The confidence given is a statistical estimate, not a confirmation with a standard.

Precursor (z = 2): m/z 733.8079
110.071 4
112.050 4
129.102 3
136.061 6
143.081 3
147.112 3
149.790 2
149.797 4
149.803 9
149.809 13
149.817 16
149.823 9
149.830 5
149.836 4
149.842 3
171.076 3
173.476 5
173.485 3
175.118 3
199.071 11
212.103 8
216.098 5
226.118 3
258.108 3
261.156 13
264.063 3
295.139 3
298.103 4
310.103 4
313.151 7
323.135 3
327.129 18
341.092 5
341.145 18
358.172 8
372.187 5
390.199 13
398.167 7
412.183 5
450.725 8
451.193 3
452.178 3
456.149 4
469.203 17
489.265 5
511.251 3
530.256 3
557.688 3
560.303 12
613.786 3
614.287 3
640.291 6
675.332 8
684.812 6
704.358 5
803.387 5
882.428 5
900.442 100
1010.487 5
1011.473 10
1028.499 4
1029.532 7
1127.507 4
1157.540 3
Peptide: AAS[+79.9663]EQPQDAVEGGK [confident]
Modified residues: phosphorylation on S3 | Formula: C56H92N17O27P | Precursor mass error: -5.0 ppm | Bonds covered: 11 of 13 | Precursor neutral mass: 1465.601 Da | Residues the ladder does not order: none
Fragment assignments: 147.112 [y1], 261.156 [y3], 390.199 [y4], 489.265 [y5], 560.303 [y6], 675.332 [y7], 803.387 [y8], 900.442 [y9], 450.725 [y9++], 1028.499 [y10], 1157.540 [y11], 143.081 [b2], 129.102 [y1-H2O], 372.187 [y4-H2O], 882.428 [y9-H2O], 1010.487 [y10-H2O], 1011.473 [y10-NH3], 613.786 [y12-H3PO4++], 212.103 [b3-H3PO4], 341.145 [b4-H3PO4], 469.203 [b5-H3PO4], 226.118 [internal QP], 258.108 [internal EQ], 412.183 [internal PQDA], 511.251 [internal PQDAV], 640.291 [internal PQDAVE], 614.287 [y12-H3PO4++ M+1]

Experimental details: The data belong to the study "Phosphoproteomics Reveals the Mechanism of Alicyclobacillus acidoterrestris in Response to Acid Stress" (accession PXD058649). Taxonomy: Alicyclobacillus acidoterrestris. Conditions of this sample: material: cells; medium: AAM medium. Protein cleavage by trypsin. The instrument in this experiment was Q Exactive HF; ions were fragmented by HCD.